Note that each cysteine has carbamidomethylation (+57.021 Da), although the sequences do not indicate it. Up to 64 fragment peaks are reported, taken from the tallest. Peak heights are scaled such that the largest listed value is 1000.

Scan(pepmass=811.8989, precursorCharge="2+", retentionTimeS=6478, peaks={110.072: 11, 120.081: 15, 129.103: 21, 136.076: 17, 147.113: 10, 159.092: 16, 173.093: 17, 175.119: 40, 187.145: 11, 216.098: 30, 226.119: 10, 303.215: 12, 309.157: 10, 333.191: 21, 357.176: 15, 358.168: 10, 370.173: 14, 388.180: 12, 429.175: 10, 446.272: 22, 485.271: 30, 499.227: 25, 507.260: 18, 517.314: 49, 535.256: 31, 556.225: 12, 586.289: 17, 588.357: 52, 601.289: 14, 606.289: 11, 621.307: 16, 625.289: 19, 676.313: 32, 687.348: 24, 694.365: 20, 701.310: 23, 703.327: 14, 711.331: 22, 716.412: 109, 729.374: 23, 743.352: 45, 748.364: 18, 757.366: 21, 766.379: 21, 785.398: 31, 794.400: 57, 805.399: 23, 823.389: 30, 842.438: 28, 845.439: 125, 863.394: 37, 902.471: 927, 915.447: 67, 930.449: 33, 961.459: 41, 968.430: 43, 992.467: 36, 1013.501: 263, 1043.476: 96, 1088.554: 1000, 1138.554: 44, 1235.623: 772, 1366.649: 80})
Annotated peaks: y1 175.119, y3 333.191, y4 446.272, y5 517.314, y6 588.357, y7 716.412, y8 845.439, y9 902.471, y10 1088.554, y11 1235.623, b2 173.093, b4 388.180, b5 535.256, b4-H2O 370.173, b6-H2O 703.327, a5 507.260, internal-SQ 216.098, immonium F 120.081, immonium W 159.092
Leading candidate: TASQFWGEQAALSAR (prob. 99%)
Modified residues: none
Formula: C71H107N21O23
Error: -1.0 ppm
Backbone bonds with an ion: 11 of 14
Taxon: Toxoplasma gondii
Precursor neutral mass: 1621.783 Da
Order not shown by the fragments: T1-A2, S3-Q4, S13-A14

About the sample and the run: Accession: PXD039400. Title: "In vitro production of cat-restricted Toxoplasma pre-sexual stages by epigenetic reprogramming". Species in the dataset: Homo sapiens and Toxoplasma gondii RH. Digestion protease: trypsin. The mass spectrometer was Q Exactive HF.